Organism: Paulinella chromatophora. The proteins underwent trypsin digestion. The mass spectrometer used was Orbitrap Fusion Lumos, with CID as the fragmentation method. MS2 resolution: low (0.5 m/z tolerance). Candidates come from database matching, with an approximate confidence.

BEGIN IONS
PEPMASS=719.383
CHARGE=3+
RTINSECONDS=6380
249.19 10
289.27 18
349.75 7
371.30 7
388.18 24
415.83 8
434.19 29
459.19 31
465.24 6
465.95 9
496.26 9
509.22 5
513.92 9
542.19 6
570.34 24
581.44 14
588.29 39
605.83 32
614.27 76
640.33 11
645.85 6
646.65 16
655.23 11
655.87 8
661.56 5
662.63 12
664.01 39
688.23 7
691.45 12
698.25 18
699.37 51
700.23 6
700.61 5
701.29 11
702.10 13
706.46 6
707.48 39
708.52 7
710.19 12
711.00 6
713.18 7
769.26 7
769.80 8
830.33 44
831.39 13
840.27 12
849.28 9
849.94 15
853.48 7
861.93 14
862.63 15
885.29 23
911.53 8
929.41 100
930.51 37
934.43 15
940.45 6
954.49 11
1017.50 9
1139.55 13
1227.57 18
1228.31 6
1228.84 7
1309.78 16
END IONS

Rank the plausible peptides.
  TFGQPGEIVPLSTLQEAVNR (very strong, 99%)

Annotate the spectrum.
b2 249.19 | y2 289.27 | y3 388.18 | b4 434.19 | y4 459.19 | y8++ 465.95 | y9++ 509.22 | b10++ 513.92 | b11++ or y5-H2O 570.34 | y5 or b6 588.29 | y11++ or b12++ 614.27 | y12++ 664.01 | y6-H2O 698.25 | b7-H2O or y6-NH3 699.37 | b8 830.33 | b8 13C 831.39 | b16++ 849.28 | y16++ 861.93 | b17++ 885.29 | b9 929.41 | y8 930.51 | b18++ 934.43 | y18++ 954.49 | y9 1017.50 | b11 1139.55 | y11 1227.57

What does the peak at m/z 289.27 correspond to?
The peak at m/z 289.27 comes from y2, that is, the last 2 residues (NR), charge 1+.

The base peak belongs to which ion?
The signal at m/z 929.41 is annotated b9: the first 9 residues (TFGQPGEIV), charge 1+.